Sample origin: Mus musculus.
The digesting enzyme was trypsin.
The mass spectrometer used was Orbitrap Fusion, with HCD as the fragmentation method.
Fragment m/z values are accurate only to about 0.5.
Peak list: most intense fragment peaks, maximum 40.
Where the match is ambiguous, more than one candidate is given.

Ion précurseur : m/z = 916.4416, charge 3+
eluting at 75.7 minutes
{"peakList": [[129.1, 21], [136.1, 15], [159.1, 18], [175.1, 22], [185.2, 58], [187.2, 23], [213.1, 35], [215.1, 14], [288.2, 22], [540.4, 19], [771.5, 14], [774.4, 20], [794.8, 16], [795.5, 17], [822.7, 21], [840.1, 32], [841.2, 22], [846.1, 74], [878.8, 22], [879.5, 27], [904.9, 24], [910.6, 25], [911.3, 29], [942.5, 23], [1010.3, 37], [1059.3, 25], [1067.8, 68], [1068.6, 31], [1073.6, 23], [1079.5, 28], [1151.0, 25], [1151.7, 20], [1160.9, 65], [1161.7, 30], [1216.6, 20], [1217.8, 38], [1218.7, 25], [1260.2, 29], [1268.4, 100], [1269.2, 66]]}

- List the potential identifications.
  IVTNWDDMEKIWHHTFYNELR
How sure: secure, 99%

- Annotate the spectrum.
  136.1 = imm(Y), 159.1 = imm(W), 175.1 = y(1), 185.2 = a(2), 213.1 = b(2), 288.2 = y(2), 540.4 = y(8) 2+, 774.4 = y(17) 3+, 822.7 = y(12) 2+, 846.1 = y(19) 3+, 878.8 = y(20) 3+ or y(13)-NH3 2+, 910.6 = p-H2O 3+, 942.5 = y(7), 1010.3 = y(15) 2+, 1067.8 = y(16) 2+, 1079.5 = y(8), 1151.7 = y(17)-H2O 2+, 1160.9 = y(17) 2+, 1216.6 = y(9), 1217.8 = y(18) 2+, 1268.4 = y(19) 2+

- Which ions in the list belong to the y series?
  y1, y2, y7, y8, y9, y12, y15, y16, y17, y18 and y19.

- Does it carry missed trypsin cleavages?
  missed=1; after K10.